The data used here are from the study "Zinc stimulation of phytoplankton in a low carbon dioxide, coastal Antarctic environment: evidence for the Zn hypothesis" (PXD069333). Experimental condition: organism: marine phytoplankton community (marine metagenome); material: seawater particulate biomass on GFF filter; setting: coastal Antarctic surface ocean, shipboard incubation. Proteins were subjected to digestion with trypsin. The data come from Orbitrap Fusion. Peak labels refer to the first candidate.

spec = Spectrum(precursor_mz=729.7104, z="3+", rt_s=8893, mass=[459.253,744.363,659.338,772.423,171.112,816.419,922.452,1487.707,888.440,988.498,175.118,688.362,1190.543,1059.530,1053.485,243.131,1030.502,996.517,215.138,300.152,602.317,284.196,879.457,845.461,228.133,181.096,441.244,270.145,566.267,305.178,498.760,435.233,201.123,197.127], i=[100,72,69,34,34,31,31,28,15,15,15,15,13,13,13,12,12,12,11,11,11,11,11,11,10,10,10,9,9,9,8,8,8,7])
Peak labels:
305.178 → y_3 +TGK
459.253 → y_5 +PG
688.362 → y_8 +TGA
922.452 → y_10 +SF
1053.485 → y_11 +M
1190.543 → y_12 +H
1487.707 → y_15 +PSL
744.363 → y_15²⁺
171.112 → b_2 +LG
284.196 → b_3 +L
441.244 → y_5-H2O
197.127 → int(VP)
201.123 → int(SL)
215.138 → int(LE-CO)
243.131 → int(LE)
300.152 → int(GLE)
435.233 → int(PSLH)
566.267 → int(PSLHM)
Putative IDs:
- LGLETSVPSLHMSFTGAPGTGK: 90%
Mods: none
Molecular formula: C96H155N25O31S
Theoretical neutral mass: 2186.1042 Da
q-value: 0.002
Observed mass: 2186.109 Da